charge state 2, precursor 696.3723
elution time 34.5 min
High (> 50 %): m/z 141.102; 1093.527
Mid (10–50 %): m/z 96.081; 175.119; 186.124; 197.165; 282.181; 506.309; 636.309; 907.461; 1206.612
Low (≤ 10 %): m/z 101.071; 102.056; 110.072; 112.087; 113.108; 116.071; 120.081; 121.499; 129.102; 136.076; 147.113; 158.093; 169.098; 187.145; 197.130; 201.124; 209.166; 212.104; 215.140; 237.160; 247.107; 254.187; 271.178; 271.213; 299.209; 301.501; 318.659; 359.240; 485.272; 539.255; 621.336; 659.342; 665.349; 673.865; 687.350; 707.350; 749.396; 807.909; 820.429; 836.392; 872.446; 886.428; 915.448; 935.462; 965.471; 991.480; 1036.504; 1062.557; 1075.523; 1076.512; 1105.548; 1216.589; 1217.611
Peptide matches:
1. (+57.02)-KLGESAQDFALR - leaning, 70%
2. (+57.02)-KIGESAQDFALR - doubtful, 10%
3. K(+57.02)IGESAQDFALR - doubtful, 5%
Marked peaks (top candidate): Q immonium (101.071); E immonium (102.056); R-NH3 immonium (112.087); F immonium (120.081); y1-NH3 (158.093); y1 (175.119); b1 (186.124); y2-NH3 (271.178); a2 (271.213); b2-NH3 (282.181); b2 (299.209); y3 (359.240); b4 (485.272); y4 (506.309); y5 (621.336); y6 (749.396); y7 (820.429); b8 (886.428); y8 (907.461); y9 (1036.504); y10-H2O (1075.523); y10-NH3 (1076.512); y10 (1093.527); y11 (1206.612); b11 (1217.611)

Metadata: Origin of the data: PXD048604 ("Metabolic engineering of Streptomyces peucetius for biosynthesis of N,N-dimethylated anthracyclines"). Sampled organism(s): Streptomyces peucetius subsp. caesius. Cleavage enzyme: trypsin. Mass spectrometer Q Exactive HF, fragmentation HCD.